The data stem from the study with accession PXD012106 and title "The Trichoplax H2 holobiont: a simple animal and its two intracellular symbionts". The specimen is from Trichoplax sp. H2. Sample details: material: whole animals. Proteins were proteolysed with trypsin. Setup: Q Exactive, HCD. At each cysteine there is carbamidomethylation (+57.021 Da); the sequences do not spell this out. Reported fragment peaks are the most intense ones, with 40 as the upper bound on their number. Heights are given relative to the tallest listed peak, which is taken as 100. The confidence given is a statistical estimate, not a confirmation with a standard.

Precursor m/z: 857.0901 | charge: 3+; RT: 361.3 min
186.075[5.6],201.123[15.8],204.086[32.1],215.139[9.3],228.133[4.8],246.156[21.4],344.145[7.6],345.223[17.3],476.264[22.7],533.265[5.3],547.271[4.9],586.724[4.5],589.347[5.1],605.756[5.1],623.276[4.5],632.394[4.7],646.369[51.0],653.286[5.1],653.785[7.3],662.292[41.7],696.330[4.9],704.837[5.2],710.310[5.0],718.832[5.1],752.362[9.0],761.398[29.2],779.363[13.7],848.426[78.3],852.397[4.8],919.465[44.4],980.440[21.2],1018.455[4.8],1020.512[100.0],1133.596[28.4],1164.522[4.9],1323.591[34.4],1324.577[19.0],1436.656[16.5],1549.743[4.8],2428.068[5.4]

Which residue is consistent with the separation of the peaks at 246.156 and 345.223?
Gap 99.067: valine (V), residue mass 99.068.

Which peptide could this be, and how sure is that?
IENHEGVSNIDDIITASDGIMVAR, 99%

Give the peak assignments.
a(2)+ = 215.139 | internal NI = 228.133 | y(2)+ = 246.156 | internal IDD = 344.145 | y(3)+ = 345.223 | y(4)+ = 476.264 | b(10)++ = 547.271 | y(5)+ = 589.347 | b(5)+ = 623.276 | y(6)+ = 646.369 | b(12)-H2O++ = 653.286 | b(12)-NH3++ = 653.785 | b(12)++ = 662.292 | b(13)++ = 718.832 | y(7)+ = 761.398 | b(7)+ = 779.363 | y(8)+ = 848.426 | y(9)+ = 919.465 | b(9)+ = 980.440 | y(10)+ = 1020.512 | y(11)+ = 1133.596 | b(13)+ = 1436.656 | b(14)+ = 1549.743

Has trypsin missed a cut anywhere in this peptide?
No.

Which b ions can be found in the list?
b5, b7, b9, b10, b12, b13 and b14.

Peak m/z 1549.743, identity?
The ion at m/z 1549.743 is b(14)+, corresponding to the first 14 residues (IENHEGVSNIDDII), charge 1+.